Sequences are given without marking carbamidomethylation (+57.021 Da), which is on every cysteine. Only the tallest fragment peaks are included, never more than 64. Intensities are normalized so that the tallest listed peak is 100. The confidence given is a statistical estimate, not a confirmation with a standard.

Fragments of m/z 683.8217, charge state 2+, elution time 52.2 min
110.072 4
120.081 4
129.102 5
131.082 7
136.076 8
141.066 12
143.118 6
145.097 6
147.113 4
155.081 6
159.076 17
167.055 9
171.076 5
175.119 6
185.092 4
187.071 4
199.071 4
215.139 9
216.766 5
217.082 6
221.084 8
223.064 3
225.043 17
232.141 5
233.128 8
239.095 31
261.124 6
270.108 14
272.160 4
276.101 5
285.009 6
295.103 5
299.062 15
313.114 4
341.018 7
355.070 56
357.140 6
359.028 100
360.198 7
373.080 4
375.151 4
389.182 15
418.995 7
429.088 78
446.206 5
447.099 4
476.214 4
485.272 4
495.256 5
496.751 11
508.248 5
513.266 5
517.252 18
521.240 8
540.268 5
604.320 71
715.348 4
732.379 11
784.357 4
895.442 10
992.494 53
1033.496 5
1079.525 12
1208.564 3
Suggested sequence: GTESPYQPFGAGR
P(correct): 99%
Precursor error: -1.8 ppm; Intensity explained: 37%; Bonds covered: 9 of 12; Source protein: Cyp51F1 (CYP51, A0A0F6RA04); Precursor neutral mass: 1365.629 Da; Order taken from the database: G1-T2, P8-F9, G10-A11
What each peak is:
175.119	y1
232.141	y2
360.198	y4
604.320	y6
732.379	y7
895.442	y8
992.494	y9
496.751	y9^2
1079.525	y10
540.268	y10^2
1208.564	y11
159.076	b2
375.151	b4
715.348	y7-17
141.066	b2-18
270.108	b3-18
357.140	b4-18
131.082	a2
389.182	int. PYQ
476.214	int. SPYQ
120.081	imm F
136.076	imm Y

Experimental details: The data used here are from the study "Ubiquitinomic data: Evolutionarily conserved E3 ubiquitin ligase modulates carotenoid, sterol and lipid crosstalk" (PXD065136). Organism: Phaffia rhodozyma. Peptides were produced with trypsin as the protease. Setup: Q Exactive HF-X, HCD.